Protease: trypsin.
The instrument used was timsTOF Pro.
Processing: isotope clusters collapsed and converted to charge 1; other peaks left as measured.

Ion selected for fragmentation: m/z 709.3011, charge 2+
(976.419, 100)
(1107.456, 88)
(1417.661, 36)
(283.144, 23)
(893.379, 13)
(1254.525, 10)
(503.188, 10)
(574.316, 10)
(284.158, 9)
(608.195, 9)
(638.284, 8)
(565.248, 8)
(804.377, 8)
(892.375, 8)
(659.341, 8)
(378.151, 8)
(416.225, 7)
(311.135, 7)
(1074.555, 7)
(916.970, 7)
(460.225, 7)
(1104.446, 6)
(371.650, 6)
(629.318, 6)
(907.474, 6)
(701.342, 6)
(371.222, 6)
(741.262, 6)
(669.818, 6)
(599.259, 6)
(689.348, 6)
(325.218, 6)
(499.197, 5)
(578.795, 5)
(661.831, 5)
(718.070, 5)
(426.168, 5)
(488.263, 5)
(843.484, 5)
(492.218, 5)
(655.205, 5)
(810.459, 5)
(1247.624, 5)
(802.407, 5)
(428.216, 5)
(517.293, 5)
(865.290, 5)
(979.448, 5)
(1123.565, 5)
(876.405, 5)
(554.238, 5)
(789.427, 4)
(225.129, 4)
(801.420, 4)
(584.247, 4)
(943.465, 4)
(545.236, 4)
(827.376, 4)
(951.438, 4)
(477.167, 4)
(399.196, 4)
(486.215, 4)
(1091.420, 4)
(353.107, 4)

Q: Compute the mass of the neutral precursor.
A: It comes to 1416.588 Da, via (m/z − 1.00728) × 2.

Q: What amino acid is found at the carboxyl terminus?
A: K, lysine.

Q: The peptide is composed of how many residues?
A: The peptide is 12 residues long.

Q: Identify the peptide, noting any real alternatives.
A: YFMGDDDGQLEK
Confidence in the match: high

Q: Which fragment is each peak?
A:
- a2, 283.144
- b2, 311.135
- y3-18, 371.222
- b4, 499.197
- y4, 517.293
- y10-18^2+, 545.236
- y10^2+, 554.238
- y5, 574.316
- y6, 689.348
- y7, 804.377
- y9, 976.419
- y10, 1107.456
- y11, 1254.525

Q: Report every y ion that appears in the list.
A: y4, y5, y6, y7, y9, y10 and y11.